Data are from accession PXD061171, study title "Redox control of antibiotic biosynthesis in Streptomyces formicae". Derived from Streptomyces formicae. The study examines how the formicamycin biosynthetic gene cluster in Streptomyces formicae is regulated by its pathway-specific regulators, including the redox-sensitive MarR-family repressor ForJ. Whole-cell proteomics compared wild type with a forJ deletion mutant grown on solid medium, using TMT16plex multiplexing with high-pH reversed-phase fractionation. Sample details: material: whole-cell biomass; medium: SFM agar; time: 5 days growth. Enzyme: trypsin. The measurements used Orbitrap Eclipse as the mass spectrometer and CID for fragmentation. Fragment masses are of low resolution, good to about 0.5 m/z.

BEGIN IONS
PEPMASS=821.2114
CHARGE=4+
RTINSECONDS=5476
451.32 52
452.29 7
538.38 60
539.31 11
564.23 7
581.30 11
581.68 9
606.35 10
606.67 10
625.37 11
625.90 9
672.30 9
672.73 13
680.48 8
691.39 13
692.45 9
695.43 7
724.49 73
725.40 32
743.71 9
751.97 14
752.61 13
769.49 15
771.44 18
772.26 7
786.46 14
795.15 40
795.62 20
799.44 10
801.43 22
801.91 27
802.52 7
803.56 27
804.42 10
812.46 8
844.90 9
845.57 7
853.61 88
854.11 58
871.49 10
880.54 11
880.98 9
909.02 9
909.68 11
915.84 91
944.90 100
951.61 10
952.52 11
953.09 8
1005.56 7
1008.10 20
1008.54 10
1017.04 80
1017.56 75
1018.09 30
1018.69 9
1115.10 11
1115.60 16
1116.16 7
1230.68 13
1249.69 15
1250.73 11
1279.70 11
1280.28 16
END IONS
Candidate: (+304.21)-K(+304.21)AGFDVYIVSAGSEPVTEVWSK(+304.21)
Posterior probability: 99%
Monoisotopic mass: 3280.8165 Da
Error: -0.0 ppm
Explained intensity: 35%
Backbone bonds with an ion: 12 of 21
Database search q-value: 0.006
From protein: phosphoserine phosphatase (KY5_1404c, A0A291Q491)
Position in protein: 251-272
Residues whose order the peaks leave open: K1-D5, V6-Y7, S10-A11, S13-E14, P15-V16, E18-V19
Ions assigned: {"y1": 451.32, "y1 iso1": 452.29, "y2": 538.38, "y2 iso1": 539.31, "b5(2+)": 564.23, "y8(2+)": 625.37, "b7(2+)": 695.43, "y3": 724.49, "y3 iso1": 725.40, "b8(2+)": 751.97, "b9(2+)": 801.43, "b11(2+)": 880.54, "b12(2+)": 909.02, "y5": 952.52, "b14-18(2+)": 1008.10, "b14(2+)": 1017.04, "b16(2+)": 1115.60, "y8": 1249.69, "y8 iso1": 1250.73, "b19(2+)": 1279.70}